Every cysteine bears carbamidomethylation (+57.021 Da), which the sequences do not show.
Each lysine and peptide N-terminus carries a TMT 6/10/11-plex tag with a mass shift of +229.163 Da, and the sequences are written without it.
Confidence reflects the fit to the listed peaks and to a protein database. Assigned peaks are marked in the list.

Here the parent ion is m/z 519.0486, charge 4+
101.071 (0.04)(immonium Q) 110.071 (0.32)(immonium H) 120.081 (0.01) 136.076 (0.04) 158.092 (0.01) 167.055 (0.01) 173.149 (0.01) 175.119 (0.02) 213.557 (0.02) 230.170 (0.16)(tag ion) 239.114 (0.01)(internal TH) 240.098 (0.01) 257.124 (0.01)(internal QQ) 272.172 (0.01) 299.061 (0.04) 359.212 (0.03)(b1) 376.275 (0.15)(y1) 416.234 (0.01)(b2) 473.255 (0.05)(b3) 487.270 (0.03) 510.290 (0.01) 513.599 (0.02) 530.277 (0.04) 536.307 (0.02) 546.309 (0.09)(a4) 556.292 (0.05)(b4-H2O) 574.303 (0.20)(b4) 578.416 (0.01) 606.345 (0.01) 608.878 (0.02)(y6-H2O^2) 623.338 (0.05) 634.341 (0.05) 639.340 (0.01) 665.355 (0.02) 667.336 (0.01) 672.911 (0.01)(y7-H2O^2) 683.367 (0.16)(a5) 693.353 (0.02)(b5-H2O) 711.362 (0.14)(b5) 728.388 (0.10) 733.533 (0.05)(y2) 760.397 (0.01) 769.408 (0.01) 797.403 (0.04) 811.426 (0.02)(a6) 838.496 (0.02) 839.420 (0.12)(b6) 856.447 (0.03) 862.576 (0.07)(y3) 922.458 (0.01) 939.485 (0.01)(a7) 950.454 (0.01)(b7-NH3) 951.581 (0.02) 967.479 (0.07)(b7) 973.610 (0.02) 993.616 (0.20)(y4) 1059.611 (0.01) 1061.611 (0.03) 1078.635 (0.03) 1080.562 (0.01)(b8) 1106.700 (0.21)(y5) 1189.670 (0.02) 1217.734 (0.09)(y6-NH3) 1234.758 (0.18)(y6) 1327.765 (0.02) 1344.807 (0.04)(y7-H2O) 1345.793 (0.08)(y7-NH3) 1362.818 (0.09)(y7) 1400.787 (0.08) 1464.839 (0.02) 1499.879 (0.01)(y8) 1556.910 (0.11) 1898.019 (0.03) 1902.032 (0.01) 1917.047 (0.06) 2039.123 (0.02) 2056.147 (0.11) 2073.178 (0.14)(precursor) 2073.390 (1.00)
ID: EGGTHQQLMEKK
Probability correct: 0.99
Calculated monoisotopic mass: 2072.1657 Da | Precursor mass error: -0.2 ppm | Intensity explained: 56% | Bonds covered: 11 of 11 | From protein: Antigen peptide transporter 1 (TAP1, Q03518) | Position in protein: 722-733 | Species: Homo sapiens | Measured neutral mass: 2072.165 Da | Stretches of unproven order: none

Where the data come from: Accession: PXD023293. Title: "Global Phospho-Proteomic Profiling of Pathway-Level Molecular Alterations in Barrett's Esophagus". The biological material was derived from Homo sapiens. Conditions of this sample: material: esophageal biopsy; multiplexed: Barrett's esophagus, paired adjacent normal and non-Barrett's control biopsies. The digestion used trypsin. MS instrument: Q Exactive HF-X. The peak lists were processed by MaxQuant, which moves fragments of known charge to their 1+ m/z.